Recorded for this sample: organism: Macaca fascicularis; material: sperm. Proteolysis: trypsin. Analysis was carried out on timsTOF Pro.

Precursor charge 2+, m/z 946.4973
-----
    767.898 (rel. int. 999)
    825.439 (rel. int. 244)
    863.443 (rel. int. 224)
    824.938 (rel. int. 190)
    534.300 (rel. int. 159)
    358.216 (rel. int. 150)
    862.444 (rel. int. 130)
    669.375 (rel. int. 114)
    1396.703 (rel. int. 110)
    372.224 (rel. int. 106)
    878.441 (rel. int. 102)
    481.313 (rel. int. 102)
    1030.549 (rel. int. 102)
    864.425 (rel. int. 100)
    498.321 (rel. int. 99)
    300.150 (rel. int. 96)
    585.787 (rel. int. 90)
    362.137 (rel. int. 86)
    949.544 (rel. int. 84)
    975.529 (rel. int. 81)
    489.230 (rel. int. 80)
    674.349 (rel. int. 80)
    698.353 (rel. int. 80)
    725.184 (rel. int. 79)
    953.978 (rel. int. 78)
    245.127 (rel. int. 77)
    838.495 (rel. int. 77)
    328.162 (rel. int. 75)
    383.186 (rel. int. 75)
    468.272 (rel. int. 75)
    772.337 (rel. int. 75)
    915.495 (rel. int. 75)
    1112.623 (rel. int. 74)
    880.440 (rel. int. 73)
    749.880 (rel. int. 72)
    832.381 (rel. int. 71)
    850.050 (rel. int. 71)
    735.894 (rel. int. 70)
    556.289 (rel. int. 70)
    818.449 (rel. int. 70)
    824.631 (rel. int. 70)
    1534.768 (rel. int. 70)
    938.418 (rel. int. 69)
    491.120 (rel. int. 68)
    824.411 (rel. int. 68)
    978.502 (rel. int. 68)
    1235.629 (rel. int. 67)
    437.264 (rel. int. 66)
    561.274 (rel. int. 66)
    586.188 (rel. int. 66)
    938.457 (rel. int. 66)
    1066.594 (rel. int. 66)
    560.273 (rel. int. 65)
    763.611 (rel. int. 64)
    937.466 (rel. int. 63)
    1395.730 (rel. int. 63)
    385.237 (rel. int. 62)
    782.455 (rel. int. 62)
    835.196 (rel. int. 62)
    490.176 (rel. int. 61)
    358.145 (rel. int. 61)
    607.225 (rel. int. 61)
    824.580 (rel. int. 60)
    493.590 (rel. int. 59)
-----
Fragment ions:
767.898 y13(2+)
358.216 b3
862.444 y7
1030.549 b9
975.529 y8
245.127 b2
735.894 y13-64(2+)
1534.768 y13
1235.629 y10
437.264 b4-18
560.273 internal PTTM[Oxidation]L
Candidate: MIIPTTM[Oxidation]LLPMTWLSK
Probability: 0.90
PTMs: oxidation on M7
Calculated monoisotopic mass: 1891.0021 Da
Precursor error: -11.7 ppm
Cleavages seen: 5 of 15